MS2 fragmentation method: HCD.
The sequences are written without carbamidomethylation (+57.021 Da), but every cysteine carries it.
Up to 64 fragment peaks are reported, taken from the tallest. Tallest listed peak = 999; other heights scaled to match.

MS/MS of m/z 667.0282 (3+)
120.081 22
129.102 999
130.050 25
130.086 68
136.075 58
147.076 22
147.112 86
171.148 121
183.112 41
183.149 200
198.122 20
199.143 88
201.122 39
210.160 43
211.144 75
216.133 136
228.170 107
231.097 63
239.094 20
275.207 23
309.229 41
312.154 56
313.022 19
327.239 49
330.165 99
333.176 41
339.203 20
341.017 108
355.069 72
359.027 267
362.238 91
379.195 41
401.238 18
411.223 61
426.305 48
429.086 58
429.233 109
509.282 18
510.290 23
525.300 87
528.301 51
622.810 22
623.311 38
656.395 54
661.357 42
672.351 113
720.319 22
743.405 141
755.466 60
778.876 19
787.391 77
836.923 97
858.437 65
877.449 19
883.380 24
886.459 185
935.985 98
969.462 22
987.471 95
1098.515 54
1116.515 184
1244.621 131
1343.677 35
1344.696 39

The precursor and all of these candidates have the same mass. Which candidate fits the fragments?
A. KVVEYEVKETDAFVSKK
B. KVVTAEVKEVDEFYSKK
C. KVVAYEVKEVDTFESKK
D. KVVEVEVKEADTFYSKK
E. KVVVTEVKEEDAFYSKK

Best fit: E
Matched fragment ions of the b and y series: 8 for A, 9 for B, 8 for C, 9 for D and 21 for E.

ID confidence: 99%
Fragment annotation: y1 147.112, y2 275.207, y3 362.238, y4 525.300, y6 743.405, y7 858.437, y8 987.471, y9 1116.515, y10 1244.621, y10 2+ 622.810, y11 1343.677, y11 2+ 672.351, y13 2+ 787.391, y14 2+ 836.923, y15 2+ 886.459, y16 2+ 935.985, b2 228.170, b3 327.239, b4 426.305, b6 656.395, b7 755.466, y1-H2O 129.102, y1-NH3 130.086, y8-H2O 969.462, y9-H2O 1098.515, y13-NH3 2+ 778.876, y15-H2O 2+ 877.449, b2-H2O 210.160, b2-NH3 211.144, b3-H2O 309.229, prec-NH3 3+ 661.357, int. VV-CO 171.148, int. VT-H2O 183.112, int. SK-H2O 198.122, int. VV 199.143, int. VT 201.122, int. SK 216.133, int. TE 231.097, int. VTE-H2O 312.154, int. VTE 330.165, int. YSK 379.195, int. VVTE 429.233, Imm-F 120.081, Imm-Y 136.075